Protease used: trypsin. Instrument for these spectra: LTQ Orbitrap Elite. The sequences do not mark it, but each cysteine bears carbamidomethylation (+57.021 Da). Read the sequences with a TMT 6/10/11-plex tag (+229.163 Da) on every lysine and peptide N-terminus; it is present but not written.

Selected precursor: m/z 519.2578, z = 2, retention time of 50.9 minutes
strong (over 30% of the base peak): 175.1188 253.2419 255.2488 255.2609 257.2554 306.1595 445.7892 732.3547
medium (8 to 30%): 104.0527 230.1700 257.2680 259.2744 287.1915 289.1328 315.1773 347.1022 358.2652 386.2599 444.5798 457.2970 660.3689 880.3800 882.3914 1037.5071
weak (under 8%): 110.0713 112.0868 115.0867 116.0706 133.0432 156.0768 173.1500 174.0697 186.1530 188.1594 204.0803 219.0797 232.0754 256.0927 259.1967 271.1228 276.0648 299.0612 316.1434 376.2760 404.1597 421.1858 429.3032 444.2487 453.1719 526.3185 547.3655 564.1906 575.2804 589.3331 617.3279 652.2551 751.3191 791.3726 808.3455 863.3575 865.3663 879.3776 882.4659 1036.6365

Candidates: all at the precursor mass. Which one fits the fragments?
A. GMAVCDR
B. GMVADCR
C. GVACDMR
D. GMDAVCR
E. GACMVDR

C, sequence GVACDMR. Matched b and y ions per candidate: 3 for A, 3 for B, 10 for C, 3 for D and 3 for E.

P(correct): 0.99
Peak assignments: y1 (175.1188); y2 (306.1595); y3 (421.1858); y5 (652.2551); y6 (751.3191); b1 (287.1915); b2 (386.2599); b3 (457.2970); b4 (617.3279); b5 (732.3547); y2-NH3 (289.1328); y3-NH3 (404.1597); y4-NH3 (564.1906); a1 (259.1967); a2 (358.2652); a3 (429.3032); a4 (589.3331); p (1037.5071); internal ACD (347.1022); M immonium (104.0527); R-NH3 immonium (112.0868); C(cam) immonium (133.0432); tag ion (230.1700)